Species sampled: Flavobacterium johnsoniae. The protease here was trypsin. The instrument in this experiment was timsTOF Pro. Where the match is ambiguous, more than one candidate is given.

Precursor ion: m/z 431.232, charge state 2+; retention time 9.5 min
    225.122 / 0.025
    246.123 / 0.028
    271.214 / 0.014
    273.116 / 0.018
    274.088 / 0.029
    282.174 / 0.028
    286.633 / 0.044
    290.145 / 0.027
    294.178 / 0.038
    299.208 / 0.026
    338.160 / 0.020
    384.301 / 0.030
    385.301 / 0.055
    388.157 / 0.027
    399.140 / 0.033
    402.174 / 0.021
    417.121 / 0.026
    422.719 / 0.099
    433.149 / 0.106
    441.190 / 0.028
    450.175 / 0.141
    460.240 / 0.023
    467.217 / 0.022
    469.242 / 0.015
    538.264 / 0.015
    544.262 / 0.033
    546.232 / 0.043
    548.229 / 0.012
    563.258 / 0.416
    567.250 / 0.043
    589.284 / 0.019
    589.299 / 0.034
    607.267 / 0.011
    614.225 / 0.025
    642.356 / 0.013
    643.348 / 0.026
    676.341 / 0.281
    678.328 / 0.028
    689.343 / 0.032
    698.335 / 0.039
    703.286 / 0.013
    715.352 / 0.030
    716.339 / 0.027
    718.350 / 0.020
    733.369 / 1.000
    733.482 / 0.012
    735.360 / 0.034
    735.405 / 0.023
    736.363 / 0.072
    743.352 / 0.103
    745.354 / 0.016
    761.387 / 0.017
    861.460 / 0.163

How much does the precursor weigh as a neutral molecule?
Computed: 860.449 Da. Method: (m/z − 1.00728) × 2.

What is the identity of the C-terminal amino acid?
Arginine, symbol R.

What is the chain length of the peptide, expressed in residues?
It contains 7 residues.

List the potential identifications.
KGIIC(cam)DR
Probability: 99%

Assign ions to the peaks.
| m/z | ion |
|---|---|
| 290.15 | y2 |
| 450.18 | y3 |
| 563.26 | y4 |
| 676.34 | y5 |
| 733.37 | y6 |
| 299.21 | b3 |
| 273.12 | y2-17 |
| 433.15 | y3-17 |
| 546.23 | y4-17 |
| 715.35 | y6-18 |
| 716.34 | y6-17 |
| 271.21 | a3 |
| 422.72 | p-17^2 |
| 861.46 | p |

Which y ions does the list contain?
y2, y3, y4, y5 and y6.